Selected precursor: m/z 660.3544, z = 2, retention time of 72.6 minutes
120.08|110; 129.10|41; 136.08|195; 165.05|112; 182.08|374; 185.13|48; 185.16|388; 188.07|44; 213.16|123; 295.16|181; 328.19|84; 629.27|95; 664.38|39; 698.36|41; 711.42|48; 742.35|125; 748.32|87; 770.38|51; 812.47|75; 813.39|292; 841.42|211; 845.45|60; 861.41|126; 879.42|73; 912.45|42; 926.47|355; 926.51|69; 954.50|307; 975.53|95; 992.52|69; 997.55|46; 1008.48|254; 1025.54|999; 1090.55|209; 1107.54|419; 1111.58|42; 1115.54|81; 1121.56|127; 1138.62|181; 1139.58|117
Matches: {"VIDFTGHALALY": "99%"}
Formula: C63H94N14O17; Matched intensity: 61%; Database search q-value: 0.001; Neutral mass: 1318.694 Da; Residues the ladder does not order: V1-I2, T5-H7
Annotated peaks:
mz,ion
182.08,y(1)
295.16,y(2)
845.45,y(8)
992.52,y(9)
1107.54,y(10)
213.16,b(2)
328.19,b(3)
770.38,b(7)
841.42,b(8)
954.50,b(9)
1025.54,b(10)
1138.62,b(11)
185.16,a(2)
926.51,a(9)
997.55,a(10)
185.13,internal-AL
120.08,immonium F
136.08,immonium Y

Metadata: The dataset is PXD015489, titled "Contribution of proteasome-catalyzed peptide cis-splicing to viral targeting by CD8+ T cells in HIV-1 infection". The origin of the sample is Homo sapiens. Sample details: strain: C8166; material: T cell line cells; treatment: uninfected; extract: HLA class I-bound peptides (W6/32 immunoprecipitation). Which protease was used? None; the peptides were measured undigested. These spectra were measured on Orbitrap Fusion Lumos.